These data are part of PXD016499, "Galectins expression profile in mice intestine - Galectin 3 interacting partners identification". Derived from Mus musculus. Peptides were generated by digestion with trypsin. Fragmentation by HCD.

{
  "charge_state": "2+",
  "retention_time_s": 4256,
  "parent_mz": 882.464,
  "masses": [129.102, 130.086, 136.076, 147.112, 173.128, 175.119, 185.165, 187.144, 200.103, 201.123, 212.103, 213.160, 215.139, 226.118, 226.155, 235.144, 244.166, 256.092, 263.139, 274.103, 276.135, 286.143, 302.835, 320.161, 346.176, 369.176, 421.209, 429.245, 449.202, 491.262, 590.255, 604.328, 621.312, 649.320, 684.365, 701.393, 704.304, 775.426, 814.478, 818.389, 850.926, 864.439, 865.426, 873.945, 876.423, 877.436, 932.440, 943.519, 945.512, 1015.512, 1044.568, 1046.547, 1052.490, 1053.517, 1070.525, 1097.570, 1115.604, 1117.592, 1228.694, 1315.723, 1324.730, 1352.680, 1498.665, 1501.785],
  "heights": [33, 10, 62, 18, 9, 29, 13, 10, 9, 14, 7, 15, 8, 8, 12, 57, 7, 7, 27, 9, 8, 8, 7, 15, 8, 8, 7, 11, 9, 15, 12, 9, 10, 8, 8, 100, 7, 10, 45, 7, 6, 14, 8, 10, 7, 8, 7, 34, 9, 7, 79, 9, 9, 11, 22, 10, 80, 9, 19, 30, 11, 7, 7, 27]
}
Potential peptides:
* YVGESLATELPISTQR	very high
Modifications: none; Molecular formula: C77H126N20O27; Calculated monoisotopic mass: 1762.9101 Da; Bond coverage: 11 of 15; Order taken from the database: Y1-V2, P11-I12, S13-Q15
Matched peaks:
y6+	701.393
y10+	1115.604
y9+	1044.568
imm. Y	136.076
a2+	235.144
y7+	814.478
y8+	943.519
y12+	1315.723
y1+	175.119
b2+	263.139
y14+	1501.785
y11+	1228.694
b3+	320.161
y4+	491.262
SL internal	201.123
prec-NH3++	873.945
SL-CO internal	173.128
GES internal	274.103
b4+	449.202
b6+	649.320
y6-NH3+	684.365
a4+	421.209
GES-H2O internal	256.092
b9-H2O+	932.440